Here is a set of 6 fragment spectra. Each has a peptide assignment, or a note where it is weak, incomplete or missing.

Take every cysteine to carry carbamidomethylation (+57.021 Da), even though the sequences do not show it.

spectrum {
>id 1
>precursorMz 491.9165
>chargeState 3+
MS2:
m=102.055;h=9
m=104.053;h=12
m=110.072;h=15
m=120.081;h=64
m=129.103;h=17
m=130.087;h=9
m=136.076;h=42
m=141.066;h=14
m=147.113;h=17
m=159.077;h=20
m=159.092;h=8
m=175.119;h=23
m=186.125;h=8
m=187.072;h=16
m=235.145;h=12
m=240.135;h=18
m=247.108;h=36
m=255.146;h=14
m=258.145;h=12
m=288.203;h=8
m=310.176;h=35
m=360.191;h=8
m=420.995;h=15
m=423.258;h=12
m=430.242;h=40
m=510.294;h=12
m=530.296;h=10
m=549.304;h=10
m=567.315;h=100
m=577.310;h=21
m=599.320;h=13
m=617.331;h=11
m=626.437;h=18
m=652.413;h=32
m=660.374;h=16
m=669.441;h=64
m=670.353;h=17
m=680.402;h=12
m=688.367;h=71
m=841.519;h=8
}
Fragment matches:
102.055	E immonium
104.053	M immonium
159.077	a2
175.119	y1
187.072	b2
288.203	y2
652.413	y5-NH3
669.441	y5
841.519	y7
Suggested sequence: ADMDAETAPK(carb)LLR
How sure: 40%
Other possibilities: none of these, 60%

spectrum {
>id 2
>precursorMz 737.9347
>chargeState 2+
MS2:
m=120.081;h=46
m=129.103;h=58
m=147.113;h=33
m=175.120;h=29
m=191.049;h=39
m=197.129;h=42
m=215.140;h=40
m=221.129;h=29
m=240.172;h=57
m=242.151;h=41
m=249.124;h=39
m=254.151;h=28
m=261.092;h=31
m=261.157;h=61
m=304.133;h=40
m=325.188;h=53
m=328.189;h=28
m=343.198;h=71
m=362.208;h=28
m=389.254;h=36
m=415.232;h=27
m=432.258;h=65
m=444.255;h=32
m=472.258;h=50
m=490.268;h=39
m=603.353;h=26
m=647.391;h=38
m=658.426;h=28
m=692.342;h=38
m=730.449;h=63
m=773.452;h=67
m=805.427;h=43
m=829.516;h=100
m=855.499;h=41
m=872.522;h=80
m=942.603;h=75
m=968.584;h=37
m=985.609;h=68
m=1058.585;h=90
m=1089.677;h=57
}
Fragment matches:
120.081	F immonium
129.103	y1-H2O
147.113	y1
197.129	LT-H2O internal
215.140	LT internal
221.129	TF-CO internal
242.151	b3
249.124	TF internal
261.157	y2
325.188	b4-H2O
328.189	LVD internal
343.198	b4
362.208	LTF internal
415.232	y3-NH3
432.258	y3
472.258	b5-H2O
490.268	b5
603.353	b6
658.426	y5
773.452	y6
855.499	y7-NH3
872.522	y7
968.584	y8-NH3
985.609	y8
Suggested sequence: AGLTFLVDLIK(carb)NK
How sure: 90%
Modified residues: carbamylation on K11
Molecular formula: C68H115N17O19

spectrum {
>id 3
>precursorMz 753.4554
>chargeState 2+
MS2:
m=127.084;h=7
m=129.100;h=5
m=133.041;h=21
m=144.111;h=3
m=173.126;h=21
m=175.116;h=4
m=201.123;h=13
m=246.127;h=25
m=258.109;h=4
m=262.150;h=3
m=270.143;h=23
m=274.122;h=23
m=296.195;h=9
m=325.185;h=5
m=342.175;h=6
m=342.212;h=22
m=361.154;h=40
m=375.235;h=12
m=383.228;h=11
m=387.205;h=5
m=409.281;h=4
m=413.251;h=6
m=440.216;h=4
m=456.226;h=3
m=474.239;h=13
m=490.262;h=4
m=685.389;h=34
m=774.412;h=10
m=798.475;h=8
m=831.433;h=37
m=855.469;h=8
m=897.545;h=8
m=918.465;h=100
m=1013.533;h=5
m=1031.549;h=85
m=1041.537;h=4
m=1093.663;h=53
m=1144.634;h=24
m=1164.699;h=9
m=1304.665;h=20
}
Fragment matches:
296.195	PVV internal
325.185	b3-NH3
342.212	b3
409.281	PVVI internal
413.251	b4
440.216	PAGVD internal
685.389	y7
798.475	y8
897.545	y9
1093.663	y11
1164.699	y12
Suggested sequence: VAK(carb)APVVIPAGVDVK
How sure: 40%
Other possibilities: none of these, 60%

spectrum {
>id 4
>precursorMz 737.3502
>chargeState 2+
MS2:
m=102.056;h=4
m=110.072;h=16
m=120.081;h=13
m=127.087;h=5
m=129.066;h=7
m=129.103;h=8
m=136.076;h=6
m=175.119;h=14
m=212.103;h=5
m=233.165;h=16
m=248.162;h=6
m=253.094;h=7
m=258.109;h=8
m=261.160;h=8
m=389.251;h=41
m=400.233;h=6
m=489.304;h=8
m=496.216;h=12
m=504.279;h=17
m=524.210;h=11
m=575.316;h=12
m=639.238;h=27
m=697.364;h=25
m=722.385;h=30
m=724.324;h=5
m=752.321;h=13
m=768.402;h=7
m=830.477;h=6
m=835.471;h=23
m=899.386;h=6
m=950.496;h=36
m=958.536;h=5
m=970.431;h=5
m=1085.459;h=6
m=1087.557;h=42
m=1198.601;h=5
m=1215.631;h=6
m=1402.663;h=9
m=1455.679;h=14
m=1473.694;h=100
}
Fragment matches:
102.056	E immonium
110.072	H immonium
120.081	F immonium
129.066	b2
175.119	y1
233.165	IF-CO internal
253.094	HD internal
258.109	b3
261.160	IF internal
389.251	y3
496.216	a5
504.279	y4
524.210	b5
575.316	y5
639.238	b6
722.385	y6
724.324	a7
752.321	b7
835.471	y7
899.386	b8
950.496	y8
970.431	b9
1085.459	b10
1087.557	y9
1402.663	y12
1473.694	precursor
Suggested sequence: AGEEHDIFAN(deam)TLR
How sure: 99%
Modified residues: deamidation on N10
Molecular formula: C63H96N18O23

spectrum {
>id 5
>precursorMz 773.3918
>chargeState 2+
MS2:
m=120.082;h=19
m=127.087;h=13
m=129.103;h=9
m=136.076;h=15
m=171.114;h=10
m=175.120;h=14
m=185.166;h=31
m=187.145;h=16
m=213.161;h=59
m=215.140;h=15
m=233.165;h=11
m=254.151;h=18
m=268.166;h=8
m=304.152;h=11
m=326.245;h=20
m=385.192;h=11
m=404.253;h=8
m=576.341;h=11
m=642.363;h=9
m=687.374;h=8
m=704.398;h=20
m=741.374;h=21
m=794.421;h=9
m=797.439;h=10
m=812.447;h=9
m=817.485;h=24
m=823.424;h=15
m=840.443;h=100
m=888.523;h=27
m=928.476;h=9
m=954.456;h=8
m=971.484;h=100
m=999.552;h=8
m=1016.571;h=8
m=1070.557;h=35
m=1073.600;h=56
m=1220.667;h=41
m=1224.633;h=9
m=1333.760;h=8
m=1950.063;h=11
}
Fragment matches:
304.152	y3
741.374	b6
812.447	a7
823.424	b7-NH3
840.443	b7
954.456	b8-NH3
971.484	b8
1070.557	b9
1224.633	b11-H2O
Suggested sequence: M(ox)HTIK(carb)AVMVATLGD
How sure: 40%
Other possibilities: none of these, 60%

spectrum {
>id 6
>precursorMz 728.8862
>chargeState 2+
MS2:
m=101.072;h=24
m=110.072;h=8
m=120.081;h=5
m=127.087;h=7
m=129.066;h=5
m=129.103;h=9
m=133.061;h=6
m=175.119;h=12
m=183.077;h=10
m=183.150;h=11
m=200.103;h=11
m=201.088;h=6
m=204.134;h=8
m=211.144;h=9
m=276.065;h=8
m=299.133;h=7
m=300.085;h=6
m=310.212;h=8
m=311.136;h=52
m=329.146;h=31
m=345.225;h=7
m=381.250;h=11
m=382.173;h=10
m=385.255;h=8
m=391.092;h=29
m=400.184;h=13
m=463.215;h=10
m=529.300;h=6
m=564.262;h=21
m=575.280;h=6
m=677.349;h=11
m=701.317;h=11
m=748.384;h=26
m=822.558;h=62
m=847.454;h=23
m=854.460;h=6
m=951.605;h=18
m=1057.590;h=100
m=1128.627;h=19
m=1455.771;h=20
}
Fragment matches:
175.119	y1
276.065	b2
310.212	PVL internal
385.255	y3
391.092	b3
575.280	b10-H2O 2+
822.558	y7
951.605	y8
Suggested sequence: DCDIEPVLKPIR selected as M+2
How sure: 90%
Modified residues: only the fixed ones
Molecular formula: C63H107N17O20S

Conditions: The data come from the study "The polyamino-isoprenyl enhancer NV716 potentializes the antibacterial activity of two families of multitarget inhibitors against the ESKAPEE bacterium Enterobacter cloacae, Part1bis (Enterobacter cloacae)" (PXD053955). Organism(s): Enterobacter cloacae. Digested with trypsin. Instrument: Q Exactive Plus. The software merged each recognised isotope cluster into one peak at charge 1.